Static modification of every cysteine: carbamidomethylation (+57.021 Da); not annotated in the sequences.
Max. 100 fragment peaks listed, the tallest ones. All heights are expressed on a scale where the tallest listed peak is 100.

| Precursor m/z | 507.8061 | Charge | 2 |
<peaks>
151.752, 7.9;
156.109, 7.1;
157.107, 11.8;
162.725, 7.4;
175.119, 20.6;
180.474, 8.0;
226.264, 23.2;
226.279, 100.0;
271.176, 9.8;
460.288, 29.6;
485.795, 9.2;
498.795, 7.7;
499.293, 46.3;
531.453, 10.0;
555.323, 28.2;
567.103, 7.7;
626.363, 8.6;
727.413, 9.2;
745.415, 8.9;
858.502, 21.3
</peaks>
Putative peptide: RLAVDATLR
Est. probability: 0.95
Chemical formula: C43H79N15O13
Theoretical neutral mass: 1013.5982 Da
Share of listed intensity explained: 53%
Bond coverage: 6 of 8
Order not fixed by the main ion series: A3-D5
Identified fragments: 175.12 y(1) +R, 460.29 y(4) +ATL, 745.42 y(7) +AVD, 858.50 y(8) +L, 555.32 b(5), 626.36 b(6) +A, 727.41 b(7) +T, 157.11 y(1)-H2O, 271.18 y(2)-NH3, 498.80 precursor-H2O++, 499.29 precursor-NH3++

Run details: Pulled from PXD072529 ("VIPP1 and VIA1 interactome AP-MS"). Species in the dataset: Synechocystis sp. PCC 6803 and Chlamydomonas reinhardtii. Recorded for this sample: extract: co-immunoprecipitation eluate, in-gel trypsin digest. Protein cleavage by trypsin. The fragmentation method was HCD.